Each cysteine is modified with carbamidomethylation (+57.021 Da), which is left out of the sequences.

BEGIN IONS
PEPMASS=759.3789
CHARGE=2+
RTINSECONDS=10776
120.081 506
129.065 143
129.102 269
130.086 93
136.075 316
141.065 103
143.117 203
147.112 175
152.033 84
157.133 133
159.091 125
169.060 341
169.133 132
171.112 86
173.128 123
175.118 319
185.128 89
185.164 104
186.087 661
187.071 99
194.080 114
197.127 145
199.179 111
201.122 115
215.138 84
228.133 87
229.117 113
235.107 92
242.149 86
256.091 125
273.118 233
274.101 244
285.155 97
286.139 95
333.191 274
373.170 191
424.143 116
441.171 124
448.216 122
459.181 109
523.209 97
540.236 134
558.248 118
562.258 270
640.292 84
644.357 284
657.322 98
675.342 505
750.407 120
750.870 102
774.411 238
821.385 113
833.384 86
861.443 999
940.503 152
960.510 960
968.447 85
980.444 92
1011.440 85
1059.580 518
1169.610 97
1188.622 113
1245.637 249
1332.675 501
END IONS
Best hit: GQSGEVVSVLNDWK
Assignment confidence: very high
Modifications: none
Calculated mass: 1516.7522 Da
Backbone bonds with an ion: 12 of 13
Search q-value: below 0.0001
Annotated peaks:
- y1-H2O, 129.102
- y1-NH3, 130.086
- y1, 147.112
- imm W, 159.091
- b2-NH3, 169.060
- b2, 186.087
- int. GE, 187.071
- int. EV-CO, 201.122
- int. LN, 228.133
- int. EV, 229.117
- b3-NH3, 256.091
- b3, 273.118
- int. SGE, 274.101
- int. GEV, 286.139
- y2, 333.191
- int. SGEV, 373.170
- b5-H2O, 441.171
- y3, 448.216
- b5, 459.181
- b6-H2O, 540.236
- b6, 558.248
- y4, 562.258
- b7-NH3, 640.292
- b7, 657.322
- y5, 675.342
- precursor-NH3 2+, 750.870
- y6, 774.411
- y7, 861.443
- y8, 960.510
- y9, 1059.580
- y10, 1188.622
- y11, 1245.637
- y12, 1332.675

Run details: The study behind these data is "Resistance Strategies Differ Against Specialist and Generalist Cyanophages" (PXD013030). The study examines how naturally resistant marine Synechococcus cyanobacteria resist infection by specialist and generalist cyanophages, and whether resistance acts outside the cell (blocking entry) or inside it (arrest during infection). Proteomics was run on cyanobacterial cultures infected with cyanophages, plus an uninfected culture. The sample: organism: Synechococcus; treatment: cyanophage infection. Digested with trypsin. These are HCD spectra acquired on Q Exactive.